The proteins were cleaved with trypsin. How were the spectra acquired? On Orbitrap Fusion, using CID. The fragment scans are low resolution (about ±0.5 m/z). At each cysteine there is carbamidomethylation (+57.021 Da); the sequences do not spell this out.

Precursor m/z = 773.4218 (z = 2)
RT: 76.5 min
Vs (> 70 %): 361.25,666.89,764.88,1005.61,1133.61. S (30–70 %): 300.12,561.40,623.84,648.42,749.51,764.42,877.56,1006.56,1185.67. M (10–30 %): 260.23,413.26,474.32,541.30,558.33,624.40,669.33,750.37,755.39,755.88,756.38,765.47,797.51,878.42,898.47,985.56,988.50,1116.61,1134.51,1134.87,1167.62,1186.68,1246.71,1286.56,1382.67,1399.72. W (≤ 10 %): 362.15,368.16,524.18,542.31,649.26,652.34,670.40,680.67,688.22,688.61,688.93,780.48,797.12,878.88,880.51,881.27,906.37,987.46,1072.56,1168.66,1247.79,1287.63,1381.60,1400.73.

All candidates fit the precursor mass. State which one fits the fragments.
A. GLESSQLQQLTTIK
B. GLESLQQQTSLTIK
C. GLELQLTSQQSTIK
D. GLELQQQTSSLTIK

The answer is D. Looking at matched b and y ions, we get 11 for A, 15 for B, 14 for C and 23 for D.

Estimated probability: 99%
Identified fragments:
- 1005.61: y9
- 361.25: y3
- 1133.61: y10
- 749.51: y7
- 877.56: y8
- 648.42: y6
- 561.40: y5
- 764.42: p-H2O++
- 623.84: y11++
- 1006.56: y9 isotope
- 1185.67: b11
- 300.12: b3
- 413.26: b4
- 541.30: b5
- 1246.71: y11
- 669.33: b6
- 898.47: b8
- 1134.51: y10 isotope
- 750.37: y7 isotope
- 1399.72: b13
- 1167.62: b11-H2O
- 474.32: y4
- 1286.56: b12
- 797.51: b7
- 988.50: y9-NH3
- 1116.61: y10-NH3
- 558.33: y10-H2O++
- 878.42: y8 isotope
- 1382.67: b13-NH3
- 260.23: y2
- 985.56: b9
- 1186.68: b11 isotope
- 1287.63: b12 isotope
- 880.51: b8-H2O
- 362.15: y3 isotope
- 1400.73: b13 isotope
- 649.26: y6 isotope
- 524.18: b5-NH3
- 1072.56: b10
- 688.61: y12++
- 1247.79: y11 isotope
- 987.46: y9-H2O
- 1381.60: b13-H2O
- 542.31: b5 isotope
- 670.40: b6 isotope
- 652.34: b6-NH3
- 780.48: b7-NH3